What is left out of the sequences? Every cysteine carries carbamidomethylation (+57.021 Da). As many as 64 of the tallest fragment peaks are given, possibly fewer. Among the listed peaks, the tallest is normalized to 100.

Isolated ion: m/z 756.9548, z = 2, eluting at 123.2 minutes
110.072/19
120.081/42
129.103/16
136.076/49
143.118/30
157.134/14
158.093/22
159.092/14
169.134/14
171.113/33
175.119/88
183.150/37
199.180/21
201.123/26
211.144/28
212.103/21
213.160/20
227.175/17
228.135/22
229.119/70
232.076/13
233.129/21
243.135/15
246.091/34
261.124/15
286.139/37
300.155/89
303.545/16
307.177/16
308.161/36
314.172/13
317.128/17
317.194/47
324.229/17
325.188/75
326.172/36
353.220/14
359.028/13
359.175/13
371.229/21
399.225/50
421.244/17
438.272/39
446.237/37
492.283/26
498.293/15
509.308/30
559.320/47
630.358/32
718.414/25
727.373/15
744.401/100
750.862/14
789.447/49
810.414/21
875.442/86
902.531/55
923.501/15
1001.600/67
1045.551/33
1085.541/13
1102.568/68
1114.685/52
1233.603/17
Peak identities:
175.119,y1 +R
718.414,y6
789.447,y7 +A
902.531,y8 +I
1001.600,y9 +V
1114.685,y10 +I
229.119,b2 +ID
300.155,b3 +A
399.225,b4 +V
158.093,y1-NH3
201.123,a2
371.229,a4
286.139,int. DAV
Likeliest peptide: IDAVIVIASTILER
Probability: 99%
Alternative assignments: -
Modified residues: none; Chemical formula: C68H121N17O21; Calculated monoisotopic mass: 1511.8923 Da; Precursor error: +1.8 ppm; Explained intensity: 31%; Backbone bonds with an ion: 8 of 13; Observed mass: 1511.895 Da; Peptide ends: one end was not made by the enzyme

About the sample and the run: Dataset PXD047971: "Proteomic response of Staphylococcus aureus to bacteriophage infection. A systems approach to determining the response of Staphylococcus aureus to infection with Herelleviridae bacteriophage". The sample analysed here came from Staphylococcus aureus. Experimental condition: strain: SA191REV (sequence type 239); material: cells; medium: LB. Cleaved with trypsin. The instrument used was Q Exactive HF.